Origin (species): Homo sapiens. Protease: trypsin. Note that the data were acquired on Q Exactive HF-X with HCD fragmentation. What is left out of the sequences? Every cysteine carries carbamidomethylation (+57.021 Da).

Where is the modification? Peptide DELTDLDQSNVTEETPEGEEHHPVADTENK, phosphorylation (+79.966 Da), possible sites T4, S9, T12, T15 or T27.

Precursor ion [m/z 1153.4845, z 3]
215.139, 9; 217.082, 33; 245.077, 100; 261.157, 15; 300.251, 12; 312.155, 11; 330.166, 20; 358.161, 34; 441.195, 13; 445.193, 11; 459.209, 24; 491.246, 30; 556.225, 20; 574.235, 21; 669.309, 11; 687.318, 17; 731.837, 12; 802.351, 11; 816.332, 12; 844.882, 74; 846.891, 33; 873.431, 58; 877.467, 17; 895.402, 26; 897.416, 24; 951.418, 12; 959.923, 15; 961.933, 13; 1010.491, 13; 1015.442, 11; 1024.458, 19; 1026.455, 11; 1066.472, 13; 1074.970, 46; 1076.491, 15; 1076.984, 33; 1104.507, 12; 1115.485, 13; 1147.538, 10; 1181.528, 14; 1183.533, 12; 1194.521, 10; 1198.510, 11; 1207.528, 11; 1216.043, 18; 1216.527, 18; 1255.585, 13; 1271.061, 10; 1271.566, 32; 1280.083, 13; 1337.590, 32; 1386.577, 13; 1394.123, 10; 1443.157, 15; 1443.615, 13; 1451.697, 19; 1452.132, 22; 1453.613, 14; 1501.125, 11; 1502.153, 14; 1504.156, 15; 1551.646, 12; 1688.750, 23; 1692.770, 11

Modified at S9: DELTDLDQS[Phospho]NVTEETPEGEEHHPVADTENK. A fit to y19²⁺ at 1074.970 and y21²⁺ at 1181.528 is obtained with S9 and not with T12. b4 at 459.209, b5 at 574.235 and b6 at 687.318 can be explained by S9 but not by T4. Evidence: y16²⁺ at 895.402, y18²⁺ at 1024.458 and y19²⁺ at 1074.970. Fits S9. Does not fit T15.

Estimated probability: 0.98
Matched peaks:
261.157  y2
491.246  y4
873.431  y8
1010.491  y9
1147.538  y10
731.837  y13²⁺
1688.750  y15
844.882  y15²⁺
895.402  y16²⁺
959.923  y17²⁺
1024.458  y18²⁺
1074.970  y19²⁺
1181.528  y21²⁺
1386.577  y24²⁺
245.077  b2
358.161  b3
459.209  b4
574.235  b5
687.318  b6
802.351  b7
951.418  y17-NH3²⁺
1015.442  y18-H2O²⁺
1216.043  y22-H3PO4²⁺
1337.590  y24-H3PO4²⁺
1394.123  y25-H3PO4²⁺
1502.153  y27-H3PO4²⁺
441.195  b4-H2O
556.225  b5-H2O
669.309  b6-H2O
217.082  a2
330.166  a3
215.139  int LT
445.193  int TDLD